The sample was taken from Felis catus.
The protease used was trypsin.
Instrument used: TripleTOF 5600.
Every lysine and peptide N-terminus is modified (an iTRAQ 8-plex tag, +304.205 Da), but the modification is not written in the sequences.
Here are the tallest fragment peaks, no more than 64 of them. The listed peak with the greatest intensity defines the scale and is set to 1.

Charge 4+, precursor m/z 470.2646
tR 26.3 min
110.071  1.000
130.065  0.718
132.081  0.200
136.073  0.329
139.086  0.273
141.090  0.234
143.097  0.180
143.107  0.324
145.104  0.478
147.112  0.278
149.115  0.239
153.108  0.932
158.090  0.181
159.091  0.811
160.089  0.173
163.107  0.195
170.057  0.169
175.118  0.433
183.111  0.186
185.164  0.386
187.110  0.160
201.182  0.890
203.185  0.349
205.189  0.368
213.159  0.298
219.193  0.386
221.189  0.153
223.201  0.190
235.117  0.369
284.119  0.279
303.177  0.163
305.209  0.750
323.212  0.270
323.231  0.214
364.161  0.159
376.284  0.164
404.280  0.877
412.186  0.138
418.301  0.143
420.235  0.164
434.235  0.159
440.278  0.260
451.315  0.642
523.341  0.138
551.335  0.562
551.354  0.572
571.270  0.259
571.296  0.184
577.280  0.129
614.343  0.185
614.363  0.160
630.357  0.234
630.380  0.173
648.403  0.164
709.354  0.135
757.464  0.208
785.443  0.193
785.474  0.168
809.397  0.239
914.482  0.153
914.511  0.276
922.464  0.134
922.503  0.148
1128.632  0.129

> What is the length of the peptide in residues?
It contains 10 residues.

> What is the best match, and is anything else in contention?
VFPHEVNWNK (98%)

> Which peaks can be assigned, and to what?
y1: 451.315
b1: 404.280
b2: 551.354
b3: 648.403
b4: 785.474
b5: 914.511
b3-H2O: 630.380
a1: 376.284
a4: 757.464
PHE internal: 364.161
imm(H): 110.071
imm(W): 159.091

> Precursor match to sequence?
The error is -6.2 ppm relative to the theoretical m/z of 470.2675.

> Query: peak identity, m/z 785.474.
Identity of m/z 785.474: b4 - the first 4 residues (VFPH), charge 1+.